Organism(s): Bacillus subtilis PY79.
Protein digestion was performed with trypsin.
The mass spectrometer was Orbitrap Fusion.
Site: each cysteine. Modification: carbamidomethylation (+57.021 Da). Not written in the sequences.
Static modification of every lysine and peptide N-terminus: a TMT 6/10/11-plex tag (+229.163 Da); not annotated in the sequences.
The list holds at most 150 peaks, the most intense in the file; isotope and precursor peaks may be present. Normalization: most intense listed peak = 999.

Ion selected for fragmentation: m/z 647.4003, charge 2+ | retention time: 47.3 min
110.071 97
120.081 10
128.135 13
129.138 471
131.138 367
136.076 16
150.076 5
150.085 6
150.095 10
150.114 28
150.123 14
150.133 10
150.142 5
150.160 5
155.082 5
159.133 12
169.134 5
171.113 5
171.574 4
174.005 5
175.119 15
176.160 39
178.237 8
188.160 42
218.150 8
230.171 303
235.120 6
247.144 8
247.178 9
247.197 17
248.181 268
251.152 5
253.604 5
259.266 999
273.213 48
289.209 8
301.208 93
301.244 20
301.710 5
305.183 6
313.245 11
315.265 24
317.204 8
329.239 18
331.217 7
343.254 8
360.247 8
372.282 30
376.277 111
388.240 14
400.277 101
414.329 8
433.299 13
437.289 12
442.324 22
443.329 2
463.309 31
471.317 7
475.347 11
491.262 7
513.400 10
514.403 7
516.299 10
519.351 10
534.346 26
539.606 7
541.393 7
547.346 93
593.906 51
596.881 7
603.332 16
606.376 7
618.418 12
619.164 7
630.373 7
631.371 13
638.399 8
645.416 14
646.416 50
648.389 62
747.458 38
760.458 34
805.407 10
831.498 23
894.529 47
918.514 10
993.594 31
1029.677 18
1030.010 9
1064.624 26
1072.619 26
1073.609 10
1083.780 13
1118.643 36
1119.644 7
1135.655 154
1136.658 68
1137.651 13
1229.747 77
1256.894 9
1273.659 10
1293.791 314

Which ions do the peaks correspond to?
120.081	imm F
128.135	tag reporter
129.138	tag reporter
131.138	tag reporter
230.171	cleaved tag
273.213	a1
301.208	b1
372.282	a2
376.277	y1
400.277	b2
463.309	y2
519.351	a3
534.346	y3
547.346	b3
630.373	y4-H2O
638.399	precursor-H2O^2
747.458	y5
760.458	b5
831.498	b6
894.529	y6
993.594	y7
1293.791	precursor

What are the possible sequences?
AVFVNASK
Posterior probability: 99%

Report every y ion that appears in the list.
y1, y2, y3, y5, y6 and y7.

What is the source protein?
High-affinity zinc uptake system protein ZnuA (znuA, O34966), residues 112 to 119.

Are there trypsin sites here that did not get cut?
The peptide contains none.